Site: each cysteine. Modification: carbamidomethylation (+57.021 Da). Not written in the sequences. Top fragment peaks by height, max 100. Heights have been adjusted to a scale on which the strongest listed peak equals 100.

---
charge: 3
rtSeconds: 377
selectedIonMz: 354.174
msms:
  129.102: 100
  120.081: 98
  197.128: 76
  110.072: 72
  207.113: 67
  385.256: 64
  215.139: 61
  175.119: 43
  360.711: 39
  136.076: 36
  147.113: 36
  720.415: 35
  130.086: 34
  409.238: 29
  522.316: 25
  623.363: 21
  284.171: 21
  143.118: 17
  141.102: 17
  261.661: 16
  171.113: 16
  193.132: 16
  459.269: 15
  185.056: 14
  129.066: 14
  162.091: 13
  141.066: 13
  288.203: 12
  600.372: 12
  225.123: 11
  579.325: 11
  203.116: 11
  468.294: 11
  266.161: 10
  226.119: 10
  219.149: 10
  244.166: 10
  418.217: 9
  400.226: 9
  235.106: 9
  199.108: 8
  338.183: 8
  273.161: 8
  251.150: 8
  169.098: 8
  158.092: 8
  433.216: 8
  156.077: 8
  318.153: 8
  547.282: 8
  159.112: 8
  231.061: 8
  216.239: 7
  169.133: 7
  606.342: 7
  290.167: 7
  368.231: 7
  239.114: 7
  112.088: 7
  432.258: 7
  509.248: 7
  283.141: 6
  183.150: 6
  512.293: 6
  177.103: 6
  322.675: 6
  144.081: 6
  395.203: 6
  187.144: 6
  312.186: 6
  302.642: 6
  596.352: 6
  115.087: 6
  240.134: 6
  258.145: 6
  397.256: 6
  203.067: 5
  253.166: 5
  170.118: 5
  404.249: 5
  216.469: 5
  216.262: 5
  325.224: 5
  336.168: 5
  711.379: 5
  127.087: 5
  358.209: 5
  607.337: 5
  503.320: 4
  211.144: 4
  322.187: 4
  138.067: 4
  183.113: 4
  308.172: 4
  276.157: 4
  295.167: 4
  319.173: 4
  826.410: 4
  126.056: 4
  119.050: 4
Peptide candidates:
1. SFDDQALHK: 0.99
Modified residues: none
Share of listed intensity explained: 33%
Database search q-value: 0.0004
Protein's organism: Brachypodium distachyon
Precursor neutral mass: 1059.500 Da
Residues whose order the peaks leave open: S1-F2
Identified fragments: 110.072 -> imm H; 120.081 -> imm F; 129.102 -> y1-H2O; 130.086 -> y1-NH3; 147.113 -> y1; 207.113 -> a2; 235.106 -> b2; 266.161 -> y2-H2O; 284.171 -> y2; 290.167 -> y5-NH3²⁺; 322.187 -> int(ALH); 397.256 -> y3; 468.294 -> y4; 579.325 -> y5-NH3; 596.352 -> y5; 711.379 -> y6; 826.410 -> y7
Apparently also in the isolation window: ELPPTHPIR/3 at m/z 353.87, with 175.119 -> y1; 288.203 -> y2; 385.256 -> y3; 522.316 -> y4; 623.363 -> y5; 720.415 -> y6

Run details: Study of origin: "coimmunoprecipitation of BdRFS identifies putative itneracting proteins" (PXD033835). Organism of origin: Brachypodium distachyon. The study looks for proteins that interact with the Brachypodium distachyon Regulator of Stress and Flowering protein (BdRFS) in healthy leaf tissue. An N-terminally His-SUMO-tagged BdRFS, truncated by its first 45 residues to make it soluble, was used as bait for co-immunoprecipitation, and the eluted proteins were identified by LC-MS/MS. Experimental condition: material: leaf; health: healthy; extract: co-immunoprecipitation eluate, in-gel trypsin digest. The protease here was trypsin. Fragmentation was carried out by HCD, with Q Exactive HF as the instrument.